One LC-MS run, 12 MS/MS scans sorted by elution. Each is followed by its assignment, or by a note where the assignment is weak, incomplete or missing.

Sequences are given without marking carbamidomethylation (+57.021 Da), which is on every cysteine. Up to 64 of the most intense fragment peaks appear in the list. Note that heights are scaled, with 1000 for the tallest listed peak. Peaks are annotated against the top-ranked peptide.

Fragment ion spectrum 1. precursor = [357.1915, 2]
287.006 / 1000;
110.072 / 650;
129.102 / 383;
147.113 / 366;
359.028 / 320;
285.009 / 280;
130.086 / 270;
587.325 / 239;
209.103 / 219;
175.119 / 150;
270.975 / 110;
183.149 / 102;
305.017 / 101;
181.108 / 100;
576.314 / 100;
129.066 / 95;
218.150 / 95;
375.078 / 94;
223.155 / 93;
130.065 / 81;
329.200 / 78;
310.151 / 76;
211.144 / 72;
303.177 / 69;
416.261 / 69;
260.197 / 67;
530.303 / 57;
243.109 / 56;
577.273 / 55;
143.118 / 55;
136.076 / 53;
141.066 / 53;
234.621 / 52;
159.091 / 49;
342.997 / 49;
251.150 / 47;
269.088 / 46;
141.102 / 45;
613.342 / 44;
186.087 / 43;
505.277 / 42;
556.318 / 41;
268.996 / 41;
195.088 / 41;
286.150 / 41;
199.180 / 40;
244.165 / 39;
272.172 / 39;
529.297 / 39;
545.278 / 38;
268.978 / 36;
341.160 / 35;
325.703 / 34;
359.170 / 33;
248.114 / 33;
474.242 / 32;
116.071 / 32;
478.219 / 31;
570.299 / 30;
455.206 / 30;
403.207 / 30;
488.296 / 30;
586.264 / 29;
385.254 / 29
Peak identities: none made
Putative peptide: unknown

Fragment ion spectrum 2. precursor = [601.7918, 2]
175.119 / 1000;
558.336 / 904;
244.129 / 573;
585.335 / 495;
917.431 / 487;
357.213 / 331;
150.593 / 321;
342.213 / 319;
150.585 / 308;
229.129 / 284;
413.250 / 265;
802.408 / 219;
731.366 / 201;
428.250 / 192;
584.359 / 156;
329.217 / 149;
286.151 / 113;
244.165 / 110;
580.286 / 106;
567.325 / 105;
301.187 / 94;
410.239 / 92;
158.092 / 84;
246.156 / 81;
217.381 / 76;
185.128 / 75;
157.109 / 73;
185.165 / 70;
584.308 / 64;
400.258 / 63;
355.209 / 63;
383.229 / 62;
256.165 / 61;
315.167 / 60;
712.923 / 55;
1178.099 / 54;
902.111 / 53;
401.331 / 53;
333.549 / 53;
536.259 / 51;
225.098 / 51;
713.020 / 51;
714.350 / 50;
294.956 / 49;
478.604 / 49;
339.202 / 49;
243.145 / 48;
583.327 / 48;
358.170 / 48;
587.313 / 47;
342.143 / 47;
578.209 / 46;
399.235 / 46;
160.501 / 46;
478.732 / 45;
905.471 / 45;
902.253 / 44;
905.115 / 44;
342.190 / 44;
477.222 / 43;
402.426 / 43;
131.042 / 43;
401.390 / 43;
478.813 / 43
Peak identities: 175.119 -> y(1) +R, 246.156 -> y(2) +A, 731.366 -> y(7), 917.431 -> y(9) +GE, 286.151 -> b(2) +ER, 157.109 -> y(1)-H2O, 158.092 -> y(1)-NH3, 229.129 -> y(2)-NH3
Putative peptide: ERGEELGEGAR
Chance of being right: 80%
Next best: none in contention

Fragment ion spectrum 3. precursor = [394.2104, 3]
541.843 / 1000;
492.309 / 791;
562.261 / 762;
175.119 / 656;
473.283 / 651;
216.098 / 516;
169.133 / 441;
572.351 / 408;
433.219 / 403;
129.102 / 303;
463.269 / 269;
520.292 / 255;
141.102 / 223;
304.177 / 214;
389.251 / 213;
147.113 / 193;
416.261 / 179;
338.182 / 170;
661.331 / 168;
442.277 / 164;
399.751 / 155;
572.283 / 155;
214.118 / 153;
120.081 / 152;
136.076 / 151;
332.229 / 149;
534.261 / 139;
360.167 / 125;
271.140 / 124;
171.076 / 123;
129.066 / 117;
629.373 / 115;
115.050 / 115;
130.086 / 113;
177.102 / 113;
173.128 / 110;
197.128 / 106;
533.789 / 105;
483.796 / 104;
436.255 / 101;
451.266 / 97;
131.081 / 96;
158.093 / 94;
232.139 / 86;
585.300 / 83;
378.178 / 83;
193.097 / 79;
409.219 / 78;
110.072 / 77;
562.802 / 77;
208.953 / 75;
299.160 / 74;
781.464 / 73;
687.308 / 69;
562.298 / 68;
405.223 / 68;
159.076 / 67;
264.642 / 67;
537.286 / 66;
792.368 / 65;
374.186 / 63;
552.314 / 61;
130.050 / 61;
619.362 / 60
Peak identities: 147.113 -> y(1) +K, 389.251 -> y(2) +K[+114.0429], 520.292 -> y(3) +M, 619.362 -> y(4) +V, 304.177 -> b(2) +RF, 433.219 -> b(3) +E, 562.261 -> b(4) +E, 661.331 -> b(5) +V, 792.368 -> b(6) +M, 129.102 -> y(1)-H2O, 130.086 -> y(1)-NH3, 405.223 -> a(3), 120.081 -> immonium F
Putative peptide: RFEEVMK[+114.0429]K
Chance of being right: 95%
Next best: none in contention
Elemental formula: C51H85N15O15S
Cleavages seen: 6 of 7
Residues whose order the peaks leave open: R1-F2

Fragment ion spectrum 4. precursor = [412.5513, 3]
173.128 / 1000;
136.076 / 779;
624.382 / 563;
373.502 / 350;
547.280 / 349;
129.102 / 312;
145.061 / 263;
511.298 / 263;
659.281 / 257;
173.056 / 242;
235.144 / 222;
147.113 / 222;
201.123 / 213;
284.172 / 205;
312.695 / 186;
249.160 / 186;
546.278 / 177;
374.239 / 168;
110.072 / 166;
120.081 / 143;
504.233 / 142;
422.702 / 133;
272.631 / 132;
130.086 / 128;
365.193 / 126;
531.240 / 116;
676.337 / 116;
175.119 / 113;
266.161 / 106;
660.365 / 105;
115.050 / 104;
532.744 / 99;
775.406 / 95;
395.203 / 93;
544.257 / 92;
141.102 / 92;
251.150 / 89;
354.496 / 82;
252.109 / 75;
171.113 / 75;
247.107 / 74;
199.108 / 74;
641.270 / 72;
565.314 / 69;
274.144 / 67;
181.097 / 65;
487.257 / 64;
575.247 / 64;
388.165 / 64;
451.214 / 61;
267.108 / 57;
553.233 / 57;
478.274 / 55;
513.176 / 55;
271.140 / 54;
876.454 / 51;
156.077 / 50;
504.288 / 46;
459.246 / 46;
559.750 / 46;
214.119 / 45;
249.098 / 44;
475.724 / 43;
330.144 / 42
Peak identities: 175.119 -> y(1) +R, 504.288 -> y(3) +SK[+114.0429], 676.337 -> y(5) +GD, 775.406 -> y(6) +V, 876.454 -> y(7) +T, 487.257 -> y(8)^2 +P, 235.144 -> a(2), 136.076 -> immonium Y
Putative peptide: YVPTVGDSK[+114.0429]R
Chance of being right: 90%
Next best: none in contention
Elemental formula: C53H86N16O18
Cleavages seen: 6 of 9
Residues whose order the peaks leave open: Y1-V2, G6-D7, S8-K9

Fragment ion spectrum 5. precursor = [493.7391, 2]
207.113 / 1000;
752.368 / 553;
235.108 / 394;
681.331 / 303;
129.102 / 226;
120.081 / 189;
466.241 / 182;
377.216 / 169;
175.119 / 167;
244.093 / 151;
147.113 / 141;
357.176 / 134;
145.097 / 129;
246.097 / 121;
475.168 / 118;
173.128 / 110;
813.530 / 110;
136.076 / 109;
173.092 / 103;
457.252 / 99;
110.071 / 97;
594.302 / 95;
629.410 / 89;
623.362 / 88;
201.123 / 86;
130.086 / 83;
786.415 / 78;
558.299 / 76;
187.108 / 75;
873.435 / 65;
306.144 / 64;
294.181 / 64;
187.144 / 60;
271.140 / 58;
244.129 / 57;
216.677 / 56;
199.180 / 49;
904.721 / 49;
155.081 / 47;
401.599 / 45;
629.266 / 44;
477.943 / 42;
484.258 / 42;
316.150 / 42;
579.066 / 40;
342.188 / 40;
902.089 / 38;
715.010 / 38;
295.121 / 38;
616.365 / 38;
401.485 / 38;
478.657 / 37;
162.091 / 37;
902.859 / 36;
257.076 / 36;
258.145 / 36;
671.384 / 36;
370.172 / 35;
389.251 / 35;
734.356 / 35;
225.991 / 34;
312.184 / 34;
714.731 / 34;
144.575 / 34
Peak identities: 175.119 -> y(1) +R, 466.241 -> y(4) +GAY, 594.302 -> y(5) +Q, 681.331 -> y(6) +S, 752.368 -> y(7) +A, 235.108 -> b(2) +SF, 306.144 -> b(3) +A, 734.356 -> y(7)-H2O, 207.113 -> a(2), 120.081 -> immonium F, 136.076 -> immonium Y
Putative peptide: SFASQGAYR
Chance of being right: 80%
Next best: none in contention

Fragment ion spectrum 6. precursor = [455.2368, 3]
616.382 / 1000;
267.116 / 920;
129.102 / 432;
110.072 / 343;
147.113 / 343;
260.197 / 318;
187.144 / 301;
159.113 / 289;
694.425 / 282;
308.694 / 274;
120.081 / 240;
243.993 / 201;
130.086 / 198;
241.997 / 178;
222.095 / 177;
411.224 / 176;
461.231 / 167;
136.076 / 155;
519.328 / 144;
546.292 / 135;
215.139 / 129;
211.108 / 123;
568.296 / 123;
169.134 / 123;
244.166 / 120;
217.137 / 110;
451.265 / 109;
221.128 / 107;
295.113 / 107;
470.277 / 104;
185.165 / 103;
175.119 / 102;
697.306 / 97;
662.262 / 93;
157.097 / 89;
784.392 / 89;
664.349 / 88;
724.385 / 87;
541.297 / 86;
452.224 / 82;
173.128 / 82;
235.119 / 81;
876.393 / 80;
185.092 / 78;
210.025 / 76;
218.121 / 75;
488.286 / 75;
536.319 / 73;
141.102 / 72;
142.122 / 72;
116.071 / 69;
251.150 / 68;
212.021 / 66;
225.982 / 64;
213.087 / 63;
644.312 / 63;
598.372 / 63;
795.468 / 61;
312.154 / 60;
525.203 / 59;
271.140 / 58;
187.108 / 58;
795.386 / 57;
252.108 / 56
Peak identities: 147.113 -> y(1) +K, 260.197 -> y(2) +I, 784.392 -> y(7), 461.231 -> y(8)^2 +H, 568.296 -> y(10)^2 +TL, 129.102 -> y(1)-H2O, 130.086 -> y(1)-NH3, 452.224 -> y(8)-H2O^2, 211.108 -> b(2)-H2O, 312.154 -> b(3)-H2O, 110.072 -> immonium H
Putative peptide: [+42.0106]-SVTLHTNHGDIK
Chance of being right: 95%
Next best: none in contention
Elemental formula: C58H94N18O20
Cleavages seen: 5 of 11
Residues whose order the peaks leave open: S1-V2, T3-L4, T6-D10

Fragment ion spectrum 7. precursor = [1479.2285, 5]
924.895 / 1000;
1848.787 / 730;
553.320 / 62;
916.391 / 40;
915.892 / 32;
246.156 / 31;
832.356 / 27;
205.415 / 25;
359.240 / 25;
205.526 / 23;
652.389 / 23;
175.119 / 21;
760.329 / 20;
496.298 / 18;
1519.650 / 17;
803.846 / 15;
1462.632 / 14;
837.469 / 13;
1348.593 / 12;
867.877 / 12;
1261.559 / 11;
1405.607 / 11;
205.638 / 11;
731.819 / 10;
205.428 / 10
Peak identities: none made
Putative peptide: none found

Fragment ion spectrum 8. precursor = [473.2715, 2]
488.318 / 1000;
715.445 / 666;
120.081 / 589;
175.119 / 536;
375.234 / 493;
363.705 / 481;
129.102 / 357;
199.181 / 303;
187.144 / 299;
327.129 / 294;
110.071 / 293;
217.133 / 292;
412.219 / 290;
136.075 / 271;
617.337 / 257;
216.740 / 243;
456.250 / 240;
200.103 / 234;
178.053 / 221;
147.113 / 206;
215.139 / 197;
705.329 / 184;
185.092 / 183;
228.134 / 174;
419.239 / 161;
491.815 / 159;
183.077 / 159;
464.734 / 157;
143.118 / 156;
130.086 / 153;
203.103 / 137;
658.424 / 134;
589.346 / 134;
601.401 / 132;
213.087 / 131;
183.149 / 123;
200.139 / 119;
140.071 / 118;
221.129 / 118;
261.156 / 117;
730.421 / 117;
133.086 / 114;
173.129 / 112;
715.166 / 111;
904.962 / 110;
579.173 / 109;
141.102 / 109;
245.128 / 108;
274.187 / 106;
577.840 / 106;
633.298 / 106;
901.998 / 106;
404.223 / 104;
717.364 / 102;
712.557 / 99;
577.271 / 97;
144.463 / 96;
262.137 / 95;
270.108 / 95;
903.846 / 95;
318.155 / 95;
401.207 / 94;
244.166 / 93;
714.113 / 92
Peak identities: 175.119 -> y(1) +R, 274.187 -> y(2) +V, 375.234 -> y(3) +T, 488.318 -> y(4) +L, 601.401 -> y(5) +I, 658.424 -> y(6) +G, 715.445 -> y(7) +G, 213.087 -> b(2)-H2O, 270.108 -> b(3)-H2O, 327.129 -> b(4)-H2O, 203.103 -> a(2), 228.134 -> internal-GGI
Putative peptide: ETGGILTVR
Chance of being right: 99%
Next best: none in contention
Elemental formula: C40H72N12O14
Cleavages seen: 7 of 8
Residues whose order the peaks leave open: E1-T2

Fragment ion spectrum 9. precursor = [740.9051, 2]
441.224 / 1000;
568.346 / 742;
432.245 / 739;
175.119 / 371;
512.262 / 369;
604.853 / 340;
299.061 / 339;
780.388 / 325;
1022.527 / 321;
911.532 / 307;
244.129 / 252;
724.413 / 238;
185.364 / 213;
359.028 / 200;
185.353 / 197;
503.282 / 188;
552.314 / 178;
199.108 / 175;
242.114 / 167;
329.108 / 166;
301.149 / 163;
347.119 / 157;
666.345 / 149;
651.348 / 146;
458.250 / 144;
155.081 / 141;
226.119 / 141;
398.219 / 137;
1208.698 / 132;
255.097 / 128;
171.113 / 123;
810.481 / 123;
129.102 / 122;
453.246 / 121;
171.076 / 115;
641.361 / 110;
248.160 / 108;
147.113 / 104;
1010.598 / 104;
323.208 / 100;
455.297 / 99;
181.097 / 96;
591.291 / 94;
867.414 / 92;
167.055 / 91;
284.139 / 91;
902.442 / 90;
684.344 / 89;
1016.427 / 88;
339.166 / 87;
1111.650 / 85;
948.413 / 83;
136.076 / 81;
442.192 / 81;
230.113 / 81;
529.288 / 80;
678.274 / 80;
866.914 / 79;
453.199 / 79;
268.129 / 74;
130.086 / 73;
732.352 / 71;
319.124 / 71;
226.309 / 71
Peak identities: 147.113 -> y(1) +K, 568.346 -> y(5), 810.481 -> y(6) +K[+114.0429], 911.532 -> y(7) +T, 1010.598 -> y(8) +V, 1111.650 -> y(9) +T, 1208.698 -> y(10) +P, 604.853 -> y(10)^2, 129.102 -> y(1)-H2O, 130.086 -> y(1)-NH3, 255.097 -> b(2)-H2O, 453.199 -> b(4)-H2O
Putative peptide: [+42.0106]-TEPTVTK[+114.0429]PPNLK
Chance of being right: 98%
Next best: none in contention
Elemental formula: C65H109N17O22
Cleavages seen: 7 of 11
Residues whose order the peaks leave open: T1-E2, P8-L11

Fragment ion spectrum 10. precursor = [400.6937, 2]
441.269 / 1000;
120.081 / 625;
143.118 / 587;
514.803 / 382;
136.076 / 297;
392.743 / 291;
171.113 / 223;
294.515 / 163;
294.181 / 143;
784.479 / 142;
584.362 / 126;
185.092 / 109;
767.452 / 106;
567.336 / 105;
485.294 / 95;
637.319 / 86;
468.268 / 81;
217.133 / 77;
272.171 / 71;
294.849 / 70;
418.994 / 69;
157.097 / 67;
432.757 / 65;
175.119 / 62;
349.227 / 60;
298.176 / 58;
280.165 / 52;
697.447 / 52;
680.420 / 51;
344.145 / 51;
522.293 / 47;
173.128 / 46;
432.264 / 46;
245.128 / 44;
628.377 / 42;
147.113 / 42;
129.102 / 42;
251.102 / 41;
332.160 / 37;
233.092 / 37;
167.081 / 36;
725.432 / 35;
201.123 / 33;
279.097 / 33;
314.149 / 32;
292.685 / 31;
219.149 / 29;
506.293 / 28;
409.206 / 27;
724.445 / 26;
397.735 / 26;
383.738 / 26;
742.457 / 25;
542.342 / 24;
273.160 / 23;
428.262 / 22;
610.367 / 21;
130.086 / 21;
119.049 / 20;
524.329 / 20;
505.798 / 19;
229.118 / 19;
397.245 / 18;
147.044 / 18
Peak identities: none made
Putative peptide: unknown

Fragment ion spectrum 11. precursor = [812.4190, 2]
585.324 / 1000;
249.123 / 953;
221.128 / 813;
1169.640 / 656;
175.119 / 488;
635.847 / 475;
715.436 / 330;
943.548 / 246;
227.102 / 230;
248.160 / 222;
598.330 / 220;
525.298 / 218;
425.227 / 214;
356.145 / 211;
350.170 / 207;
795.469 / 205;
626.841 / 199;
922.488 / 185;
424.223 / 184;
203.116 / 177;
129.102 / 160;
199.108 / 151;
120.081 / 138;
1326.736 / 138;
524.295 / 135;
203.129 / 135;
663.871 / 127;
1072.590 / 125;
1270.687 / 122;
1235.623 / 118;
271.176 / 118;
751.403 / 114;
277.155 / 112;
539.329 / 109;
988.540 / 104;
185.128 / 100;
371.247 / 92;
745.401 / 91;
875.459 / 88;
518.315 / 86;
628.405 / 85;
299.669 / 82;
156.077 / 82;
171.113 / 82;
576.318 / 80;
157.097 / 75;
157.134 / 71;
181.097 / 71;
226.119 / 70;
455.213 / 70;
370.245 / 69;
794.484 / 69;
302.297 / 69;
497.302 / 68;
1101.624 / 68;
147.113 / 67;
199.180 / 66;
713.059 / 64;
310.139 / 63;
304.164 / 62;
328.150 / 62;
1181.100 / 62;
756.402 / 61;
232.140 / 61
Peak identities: none made
Putative peptide: no confident match

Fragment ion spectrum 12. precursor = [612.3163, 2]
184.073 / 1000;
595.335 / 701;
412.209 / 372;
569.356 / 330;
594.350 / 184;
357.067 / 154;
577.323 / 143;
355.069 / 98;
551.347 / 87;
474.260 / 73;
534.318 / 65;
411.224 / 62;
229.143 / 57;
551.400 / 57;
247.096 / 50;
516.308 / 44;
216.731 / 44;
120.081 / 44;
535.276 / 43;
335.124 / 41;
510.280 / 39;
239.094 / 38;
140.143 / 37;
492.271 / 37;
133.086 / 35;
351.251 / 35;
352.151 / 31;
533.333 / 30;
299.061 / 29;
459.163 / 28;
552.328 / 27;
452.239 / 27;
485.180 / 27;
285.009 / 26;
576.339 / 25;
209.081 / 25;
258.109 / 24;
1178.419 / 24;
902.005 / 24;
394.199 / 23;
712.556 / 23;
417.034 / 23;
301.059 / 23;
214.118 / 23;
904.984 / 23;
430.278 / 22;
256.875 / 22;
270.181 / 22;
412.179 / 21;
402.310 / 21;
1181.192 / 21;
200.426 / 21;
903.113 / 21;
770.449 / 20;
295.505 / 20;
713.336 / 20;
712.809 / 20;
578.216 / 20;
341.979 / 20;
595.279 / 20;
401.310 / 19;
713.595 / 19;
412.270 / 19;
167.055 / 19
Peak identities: none made
Putative peptide: unassigned

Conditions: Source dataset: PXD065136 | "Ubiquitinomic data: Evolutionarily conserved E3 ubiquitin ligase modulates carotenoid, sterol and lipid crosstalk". Derived from Phaffia rhodozyma. Recorded for this sample: strain: CBS 6938; genotype: wild type; material: cells; time: 12 h culture; extract: K-ε-GG ubiquitin remnant peptide enrichment. Protease: trypsin. Fragmentation: HCD; instrument: Q Exactive HF-X.